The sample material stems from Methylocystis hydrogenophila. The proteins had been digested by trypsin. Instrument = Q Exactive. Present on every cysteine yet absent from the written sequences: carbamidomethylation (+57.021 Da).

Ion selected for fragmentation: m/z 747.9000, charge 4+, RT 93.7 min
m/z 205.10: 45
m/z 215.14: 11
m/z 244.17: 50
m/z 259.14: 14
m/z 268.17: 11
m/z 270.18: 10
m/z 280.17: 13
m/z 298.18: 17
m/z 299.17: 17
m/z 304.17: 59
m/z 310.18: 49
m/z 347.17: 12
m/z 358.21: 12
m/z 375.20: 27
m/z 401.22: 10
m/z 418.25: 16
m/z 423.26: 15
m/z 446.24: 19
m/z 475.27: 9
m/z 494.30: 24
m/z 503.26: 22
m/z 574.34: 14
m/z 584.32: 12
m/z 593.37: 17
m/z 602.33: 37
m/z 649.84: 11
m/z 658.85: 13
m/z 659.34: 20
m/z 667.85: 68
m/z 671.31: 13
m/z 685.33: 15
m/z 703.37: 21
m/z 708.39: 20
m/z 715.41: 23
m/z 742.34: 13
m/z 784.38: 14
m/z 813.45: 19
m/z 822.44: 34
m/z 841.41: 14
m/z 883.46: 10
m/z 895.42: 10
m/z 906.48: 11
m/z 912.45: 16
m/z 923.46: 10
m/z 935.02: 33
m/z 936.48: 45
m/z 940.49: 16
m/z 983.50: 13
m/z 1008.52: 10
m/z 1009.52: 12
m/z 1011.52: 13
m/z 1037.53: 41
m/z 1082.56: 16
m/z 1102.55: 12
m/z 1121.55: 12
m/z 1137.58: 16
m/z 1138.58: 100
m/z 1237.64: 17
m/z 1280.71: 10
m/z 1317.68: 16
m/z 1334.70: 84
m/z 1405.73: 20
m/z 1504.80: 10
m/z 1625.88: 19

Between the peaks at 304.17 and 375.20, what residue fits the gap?
The spacing of 71.03 matches alanine (A), whose residue mass is 71.04.

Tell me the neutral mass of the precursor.
Multiplying (m/z − 1.00728) by 4 gives a neutral mass of 2987.571 Da.

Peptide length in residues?
The peptide has 30 residues.

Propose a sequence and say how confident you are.
GFVAAGVLGTQGNNVVVAPVTTNNDVAIYK - 0.99

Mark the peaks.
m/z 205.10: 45 b(2)
m/z 215.14: 11 unassigned
m/z 244.17: 50 unassigned
m/z 259.14: 14 unassigned
m/z 268.17: 11 int VAP
m/z 270.18: 10 int GVL
m/z 280.17: 13 int PVT-H2O
m/z 298.18: 17 int PVT
m/z 299.17: 17 int VAAG
m/z 304.17: 59 b(3)
m/z 310.18: 49 y(2)
m/z 347.17: 12 unassigned
m/z 358.21: 12 unassigned
m/z 375.20: 27 b(4)
m/z 401.22: 10 unassigned
m/z 418.25: 16 a(5)
m/z 423.26: 15 y(3)
m/z 446.24: 19 b(5)
m/z 475.27: 9 a(6)
m/z 494.30: 24 y(4)
m/z 503.26: 22 b(6)
m/z 574.34: 14 a(7)
m/z 584.32: 12 b(7)-H2O
m/z 593.37: 17 y(5)
m/z 602.33: 37 b(7)
m/z 649.84: 11 unassigned
m/z 658.85: 13 y(12)-H2O^2+
m/z 659.34: 20 y(12)-NH3^2+
m/z 667.85: 68 y(12)^2+
m/z 671.31: 13 unassigned
m/z 685.33: 15 unassigned
m/z 703.37: 21 y(13)^2+
m/z 708.39: 20 y(6)
m/z 715.41: 23 b(8)
m/z 742.34: 13 unassigned
m/z 784.38: 14 unassigned
m/z 813.45: 19 unassigned
m/z 822.44: 34 y(7)
m/z 841.41: 14 unassigned
m/z 883.46: 10 unassigned
m/z 895.42: 10 unassigned
m/z 906.48: 11 unassigned
m/z 912.45: 16 unassigned
m/z 923.46: 10 unassigned
m/z 935.02: 33 unassigned
m/z 936.48: 45 y(8)
m/z 940.49: 16 unassigned
m/z 983.50: 13 unassigned
m/z 1008.52: 10 unassigned
m/z 1009.52: 12 unassigned
m/z 1011.52: 13 unassigned
m/z 1037.53: 41 y(9)
m/z 1082.56: 16 unassigned
m/z 1102.55: 12 unassigned
m/z 1121.55: 12 y(10)-NH3
m/z 1137.58: 16 y(22)^2+
m/z 1138.58: 100 y(10)
m/z 1237.64: 17 y(11)
m/z 1280.71: 10 unassigned
m/z 1317.68: 16 y(12)-NH3
m/z 1334.70: 84 y(12)
m/z 1405.73: 20 y(13)
m/z 1504.80: 10 y(14)
m/z 1625.88: 19 unassigned